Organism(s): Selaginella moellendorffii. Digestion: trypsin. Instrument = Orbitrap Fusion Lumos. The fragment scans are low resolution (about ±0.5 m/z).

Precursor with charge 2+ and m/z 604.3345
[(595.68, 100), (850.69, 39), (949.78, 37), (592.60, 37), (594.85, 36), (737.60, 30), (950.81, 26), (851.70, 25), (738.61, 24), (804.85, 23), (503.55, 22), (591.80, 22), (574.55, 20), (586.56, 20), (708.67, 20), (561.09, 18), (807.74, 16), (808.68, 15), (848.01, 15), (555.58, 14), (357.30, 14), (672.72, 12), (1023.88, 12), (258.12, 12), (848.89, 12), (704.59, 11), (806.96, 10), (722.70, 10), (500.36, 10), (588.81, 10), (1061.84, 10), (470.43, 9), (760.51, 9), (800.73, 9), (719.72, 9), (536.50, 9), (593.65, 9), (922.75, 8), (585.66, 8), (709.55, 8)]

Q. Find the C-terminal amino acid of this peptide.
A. Lysine (K).

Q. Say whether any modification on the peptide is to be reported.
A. No modifications to list.

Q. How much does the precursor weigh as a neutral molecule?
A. Evaluating 2 × (m/z − 1.00728) gives 1206.654 Da.

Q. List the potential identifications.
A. SPTDVFLSITK (very strong, 99%)

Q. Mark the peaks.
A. y(6) = 708.67, y(7) = 807.74, y(8) = 922.75, y(9) = 1023.88, y(10) 2+ = 561.09, b(5) = 500.36, b(7) = 760.51, b(10) = 1061.84, parent-H2O 2+ = 595.68, y(6) M+1 = 709.55

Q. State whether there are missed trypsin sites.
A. None present.

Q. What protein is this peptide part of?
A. Uncharacterized protein mBAC10-1 (mBAC10-2, D8S7H2), residues 44 to 54.

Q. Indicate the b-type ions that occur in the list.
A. b5, b7 and b10.